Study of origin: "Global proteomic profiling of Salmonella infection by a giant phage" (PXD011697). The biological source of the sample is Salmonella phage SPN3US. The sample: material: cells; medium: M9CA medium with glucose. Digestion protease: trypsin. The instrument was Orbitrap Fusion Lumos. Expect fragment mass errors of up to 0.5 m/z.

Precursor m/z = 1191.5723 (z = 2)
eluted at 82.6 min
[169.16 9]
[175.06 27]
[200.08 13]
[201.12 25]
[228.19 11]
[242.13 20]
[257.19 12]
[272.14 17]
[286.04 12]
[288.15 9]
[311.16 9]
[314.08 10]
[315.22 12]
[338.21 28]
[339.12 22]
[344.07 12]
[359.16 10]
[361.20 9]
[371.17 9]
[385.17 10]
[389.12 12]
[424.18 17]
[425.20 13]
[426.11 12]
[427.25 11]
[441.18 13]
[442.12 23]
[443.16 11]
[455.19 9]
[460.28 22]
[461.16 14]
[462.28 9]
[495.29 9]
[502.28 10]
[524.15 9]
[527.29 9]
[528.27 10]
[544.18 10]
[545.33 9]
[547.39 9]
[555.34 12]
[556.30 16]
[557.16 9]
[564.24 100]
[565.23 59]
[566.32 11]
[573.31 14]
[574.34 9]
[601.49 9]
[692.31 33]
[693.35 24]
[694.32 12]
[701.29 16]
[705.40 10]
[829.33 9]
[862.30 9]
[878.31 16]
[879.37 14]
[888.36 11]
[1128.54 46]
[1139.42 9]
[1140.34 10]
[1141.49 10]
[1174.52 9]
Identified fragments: 175.06 is y1, 242.13 is b3-H2O, 338.21 is y2, 361.20 is a4, 371.17 is b4-H2O, 389.12 is b4, 442.12 is b5-H2O, 460.28 is b5, 564.24 is y4, 573.31 is b6, 692.31 is y5, 701.29 is b7, 829.33 is b8, 878.31 is y6, 1128.54 is b11, 1139.42 is y8
Likeliest peptide: TSAEALQQAIDDNFWKPEYR
Certainty: 99%
Mods: none
Monoisotopic mass: 2381.1288 Da
Explained intensity: 39%
Bond coverage: 12 of 19
Neutral mass: 2381.130 Da
Residues whose order the peaks leave open: T1-E4, A9-D11, N13-F14, P17-E18